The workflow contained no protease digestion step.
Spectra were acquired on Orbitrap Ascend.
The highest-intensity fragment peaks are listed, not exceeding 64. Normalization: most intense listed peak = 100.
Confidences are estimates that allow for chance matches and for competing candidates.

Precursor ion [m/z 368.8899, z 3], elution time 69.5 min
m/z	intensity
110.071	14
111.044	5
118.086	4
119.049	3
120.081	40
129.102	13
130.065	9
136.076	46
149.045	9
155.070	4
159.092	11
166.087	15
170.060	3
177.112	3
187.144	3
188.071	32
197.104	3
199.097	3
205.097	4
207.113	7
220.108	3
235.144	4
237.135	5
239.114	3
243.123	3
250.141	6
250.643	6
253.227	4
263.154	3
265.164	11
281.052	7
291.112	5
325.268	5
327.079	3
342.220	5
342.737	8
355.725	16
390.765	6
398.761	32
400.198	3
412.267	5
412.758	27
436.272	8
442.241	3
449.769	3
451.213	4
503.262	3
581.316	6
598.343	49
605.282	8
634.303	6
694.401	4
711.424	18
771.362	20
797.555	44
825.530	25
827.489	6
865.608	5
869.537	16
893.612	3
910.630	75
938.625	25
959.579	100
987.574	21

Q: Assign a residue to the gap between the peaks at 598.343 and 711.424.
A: The residue matching the gap of 113.081 is leucine or isoleucine (L/I), residue mass 113.084.

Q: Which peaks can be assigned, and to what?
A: 118.09 (y1); 136.08 (immonium Y); 197.10 (b2-NH3); 412.76 (b7²⁺); 442.24 (b4); 581.32 (b5-NH3); 598.34 (b5); 694.40 (b6-NH3); 711.42 (b6); 959.58 (a8); 987.57 (b8)

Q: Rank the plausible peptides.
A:
#1 GRIDRIIYV (almost certain)

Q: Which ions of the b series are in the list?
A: b4, b5, b6, b7 and b8.

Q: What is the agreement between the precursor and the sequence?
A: The calculated value is m/z 368.8890, and the resulting error is +2.5 ppm.

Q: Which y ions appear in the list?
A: y1.